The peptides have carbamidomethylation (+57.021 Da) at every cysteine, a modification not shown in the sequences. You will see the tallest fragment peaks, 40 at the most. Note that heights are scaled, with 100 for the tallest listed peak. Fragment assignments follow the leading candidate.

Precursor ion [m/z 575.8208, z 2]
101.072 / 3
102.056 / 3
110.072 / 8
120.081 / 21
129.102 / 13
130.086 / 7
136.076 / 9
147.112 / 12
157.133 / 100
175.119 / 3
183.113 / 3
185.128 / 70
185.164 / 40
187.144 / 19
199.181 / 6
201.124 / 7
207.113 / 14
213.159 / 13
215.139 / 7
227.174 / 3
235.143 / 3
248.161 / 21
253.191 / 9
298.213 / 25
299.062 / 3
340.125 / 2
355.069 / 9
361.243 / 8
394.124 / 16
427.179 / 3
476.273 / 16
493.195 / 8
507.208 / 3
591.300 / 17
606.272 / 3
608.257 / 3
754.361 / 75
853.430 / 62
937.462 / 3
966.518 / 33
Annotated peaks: 157.133 [a2], 754.361 [y6], 185.128 [b2], 853.430 [y7], 185.164 [internal IV-CO], 966.518 [y8], 298.213 [b3], 248.161 [y2], 187.144 [internal LT-CO], 591.300 [y5], 394.124 [internal YDD], 476.273 [y4], 129.102 [y1-H2O], 213.159 [internal IV], 147.112 [y1], 136.076 [Y immonium], 361.243 [y3], 493.195 [internal VYDD], 130.086 [y1-NH3], 215.139 [internal LT], 199.181 [internal LI-CO], 507.208 [internal YDDL], 227.174 [internal LI]
Assignment: ALIVYDDLTK - very strong, 99%
Modifications: none
Calculated mass: 1149.6281 Da
Error: -0.9 ppm
Intensity explained: 86%
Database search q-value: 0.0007
Residues whose order the peaks leave open: A1-L2

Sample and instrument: enzyme=trypsin. Mass spectrometer Q Exactive HF, fragmentation HCD.